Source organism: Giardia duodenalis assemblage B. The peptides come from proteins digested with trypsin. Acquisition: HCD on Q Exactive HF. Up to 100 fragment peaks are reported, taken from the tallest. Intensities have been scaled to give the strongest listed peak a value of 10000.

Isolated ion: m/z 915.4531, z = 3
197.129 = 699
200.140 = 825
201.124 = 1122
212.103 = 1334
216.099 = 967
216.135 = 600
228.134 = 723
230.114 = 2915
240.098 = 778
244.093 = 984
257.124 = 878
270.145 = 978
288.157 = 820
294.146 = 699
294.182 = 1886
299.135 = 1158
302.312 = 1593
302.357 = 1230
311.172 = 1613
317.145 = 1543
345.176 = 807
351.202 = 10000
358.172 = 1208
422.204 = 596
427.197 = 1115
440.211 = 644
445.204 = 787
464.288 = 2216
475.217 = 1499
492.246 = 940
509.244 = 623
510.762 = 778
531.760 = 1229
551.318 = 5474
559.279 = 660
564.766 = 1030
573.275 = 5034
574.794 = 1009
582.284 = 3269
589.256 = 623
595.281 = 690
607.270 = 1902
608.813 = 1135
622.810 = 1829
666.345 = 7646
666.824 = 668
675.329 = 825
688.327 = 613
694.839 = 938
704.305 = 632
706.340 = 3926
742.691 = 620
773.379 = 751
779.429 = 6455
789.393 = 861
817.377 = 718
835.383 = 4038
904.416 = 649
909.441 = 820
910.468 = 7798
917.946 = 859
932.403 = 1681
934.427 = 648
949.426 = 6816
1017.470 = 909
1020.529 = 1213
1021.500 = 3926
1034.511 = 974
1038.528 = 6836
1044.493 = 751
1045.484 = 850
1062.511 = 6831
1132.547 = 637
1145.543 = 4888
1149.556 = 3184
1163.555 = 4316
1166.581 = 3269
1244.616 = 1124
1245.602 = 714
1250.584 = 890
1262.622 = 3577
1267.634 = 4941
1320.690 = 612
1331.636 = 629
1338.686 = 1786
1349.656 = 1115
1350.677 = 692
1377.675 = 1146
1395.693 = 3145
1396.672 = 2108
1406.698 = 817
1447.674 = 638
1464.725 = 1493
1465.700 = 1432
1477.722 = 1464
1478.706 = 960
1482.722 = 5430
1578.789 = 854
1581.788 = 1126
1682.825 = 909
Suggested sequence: KSEFDVENITVSGATQQMIDSIGFK
Posterior probability: 0.99
Competing matches: none
Modified residues: none | Chemical formula: C119H190N30O42S | Monoisotopic mass: 2743.3375 Da | Mass error: +0.0 ppm | Matched intensity: 86% | Residues whose order the peaks leave open: K1-S2, F24-K25
Fragment matches: y2 = 294.18, y3 = 351.20, y4 = 464.29, y5 = 551.32, y6 = 666.35, y7 = 779.43, y8 = 910.47, y9 = 1038.53, y10 = 1166.58, y11 = 1267.63, y12 = 1338.69, y13 = 1395.69, y14 = 1482.72, y15 = 1581.79, y16 = 1682.83, b2 = 216.14, b3 = 345.18, b4 = 492.25, b5 = 607.27, b6 = 706.34, b7 = 835.38, b8 = 949.43, b8^2 = 475.22, b9 = 1062.51, b9^2 = 531.76, b10 = 1163.56, b10^2 = 582.28, b11 = 1262.62, b12 = 1349.66, b12^2 = 675.33, b13 = 1406.70, b14 = 1477.72, b17^2 = 917.95, y9-H2O = 1020.53, y9-NH3 = 1021.50, y9-H2O^2 = 510.76, y10-NH3 = 1149.56, y10-H2O^2 = 574.79, y13-H2O = 1377.68, y14-H2O = 1464.73, y14-NH3 = 1465.70, b5-H2O = 589.26, b6-H2O = 688.33, b7-H2O = 817.38, b8-NH3 = 932.40, b9-H2O = 1044.49, b9-NH3 = 1045.48, b10-H2O = 1145.54, b10-H2O^2 = 573.28, b11-H2O = 1244.62, b11-NH3 = 1245.60, b11-H2O^2 = 622.81, b12-H2O = 1331.64, b12-NH3^2 = 666.82, b13-H2O^2 = 694.84, a9 = 1034.51, parent-H2O^3 = 909.44, int. NI-CO = 200.14, int. TV = 201.12, int. TQ-H2O = 212.10, int. SGA = 216.10, int. NI = 228.13, int. TQ = 230.11, int. EN = 244.09, int. QQ = 257.12, int. TVS-H2O = 270.15, int. TVS = 288.16, int. SGAT = 317.15, int. TQQ = 358.17